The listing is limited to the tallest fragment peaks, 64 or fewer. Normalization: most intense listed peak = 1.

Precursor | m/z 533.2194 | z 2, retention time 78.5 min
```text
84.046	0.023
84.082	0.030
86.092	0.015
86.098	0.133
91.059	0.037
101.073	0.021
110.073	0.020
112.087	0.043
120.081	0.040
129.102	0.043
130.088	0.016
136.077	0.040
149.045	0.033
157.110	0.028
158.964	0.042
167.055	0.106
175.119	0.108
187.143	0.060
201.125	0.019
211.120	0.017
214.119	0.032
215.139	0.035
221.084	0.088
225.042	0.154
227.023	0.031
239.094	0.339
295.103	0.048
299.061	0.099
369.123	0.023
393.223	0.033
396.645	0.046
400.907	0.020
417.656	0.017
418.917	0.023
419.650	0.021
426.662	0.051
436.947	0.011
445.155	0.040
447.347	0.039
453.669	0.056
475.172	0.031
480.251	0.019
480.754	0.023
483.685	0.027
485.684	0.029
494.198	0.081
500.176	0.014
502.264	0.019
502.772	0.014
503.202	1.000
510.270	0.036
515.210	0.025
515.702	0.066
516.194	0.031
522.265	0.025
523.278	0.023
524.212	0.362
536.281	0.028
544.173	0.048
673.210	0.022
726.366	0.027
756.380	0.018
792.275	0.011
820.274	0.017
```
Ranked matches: {"VNYEEFAR with a calcium ion in place of two protons (+37.947 Da); the site is not settled": "possible, 55%"}
Matched peaks: 112.087 [R-NH3 immonium], 120.081 [F immonium], 136.077 [Y immonium], 157.110 [y1-H2O], 175.119 [y1], 214.119 [b2], 393.223 [y3], 417.656 [y6-H2O^2+], 426.662 [y6^2+], 475.172 [y7-NH3^2+], 483.685 [y7^2+], 522.265 [y4], 524.212 [prec-H2O^2+], 544.173 [b4], 673.210 [b5], 820.274 [b6]

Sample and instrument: Proteolysis: trypsin. Instrument and fragmentation method: Q Exactive, HCD.